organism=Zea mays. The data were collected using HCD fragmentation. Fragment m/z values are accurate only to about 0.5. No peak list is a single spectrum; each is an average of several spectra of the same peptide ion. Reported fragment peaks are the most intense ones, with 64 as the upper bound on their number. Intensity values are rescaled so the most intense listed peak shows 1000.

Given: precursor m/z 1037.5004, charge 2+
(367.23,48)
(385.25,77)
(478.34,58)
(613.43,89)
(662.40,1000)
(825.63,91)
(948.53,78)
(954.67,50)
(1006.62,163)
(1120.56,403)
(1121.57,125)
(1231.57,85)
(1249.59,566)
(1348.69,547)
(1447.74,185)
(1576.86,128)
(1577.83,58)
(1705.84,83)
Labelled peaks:
- 478.34: y4
- 662.40: y6
- 948.53: y9
- 1120.56: y11
- 1249.59: y12
- 1348.69: y13
- 1447.74: y14
- 1576.86: y15
- 1705.84: y16
- 825.63: b8
- 954.67: b9
- 1231.57: y12-18
- 1121.57: y11 iso1
- 1577.83: y15 iso1
Peptide matches:
1) GVVIEEVVEDGASQPSSSER (strong, 90%)
PTMs: none | Elemental formula: C85H140N24O36 | Explained intensity: 90% | Bonds covered: 9 of 19 | Order not shown by the fragments: G1-I4, D10-G11, A12-Q14, P15-S16, S17-R20